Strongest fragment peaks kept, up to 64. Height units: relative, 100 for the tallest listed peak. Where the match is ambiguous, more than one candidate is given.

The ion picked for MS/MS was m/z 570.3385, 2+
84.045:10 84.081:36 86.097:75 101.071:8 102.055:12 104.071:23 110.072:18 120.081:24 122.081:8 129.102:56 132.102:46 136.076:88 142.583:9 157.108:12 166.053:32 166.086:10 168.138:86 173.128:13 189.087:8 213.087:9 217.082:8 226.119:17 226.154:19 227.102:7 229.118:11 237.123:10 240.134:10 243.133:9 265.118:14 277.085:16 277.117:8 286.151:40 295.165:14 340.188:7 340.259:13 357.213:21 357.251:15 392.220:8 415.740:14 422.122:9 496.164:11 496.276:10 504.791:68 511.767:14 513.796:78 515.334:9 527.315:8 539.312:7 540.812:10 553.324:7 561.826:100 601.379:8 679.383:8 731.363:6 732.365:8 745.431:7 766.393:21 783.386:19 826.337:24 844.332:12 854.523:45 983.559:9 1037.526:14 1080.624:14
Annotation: 132.102 [y1 +L]; 357.251 [y3 +PK]; 601.379 [y5 +PF]; 854.523 [y7 +PR]; 983.559 [y8 +E]; 286.151 [b2 +RE]; 539.312 [b4 +PR]; 392.220 [b6++ +PF]; 504.791 [b8++ +PK]; 766.393 [b6-NH3]; 496.276 [b8-NH3++]; 561.826 [precursor-NH3++]; 84.045 [imm(E-H2O)]; 84.081 [imm(K-NH3)]; 86.097 [imm(L/I)]; 102.055 [imm(E)]; 120.081 [imm(F)]
Interpretation: REPRPFPKL (prob. 99%)
Mods: none; Elemental formula: C53H86N16O12; Monoisotopic mass: 1138.6611 Da; Precursor mass error: +1.2 ppm; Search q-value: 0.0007; Residues whose order the peaks leave open: P3-R4, P5-F6, P7-K8

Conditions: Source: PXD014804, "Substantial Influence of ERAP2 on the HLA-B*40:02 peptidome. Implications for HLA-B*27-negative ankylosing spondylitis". The sample analysed here came from Homo sapiens. The sample: strain: HMy2.C1R transfected with HLA-B*40:02; material: B lymphoblastoid cells; extract: HLA class I-bound peptides (W6/32 immunoaffinity, acid elution). The peptides were measured without protease digestion. Tandem mass spectra were obtained on Q Exactive by means of HCD fragmentation.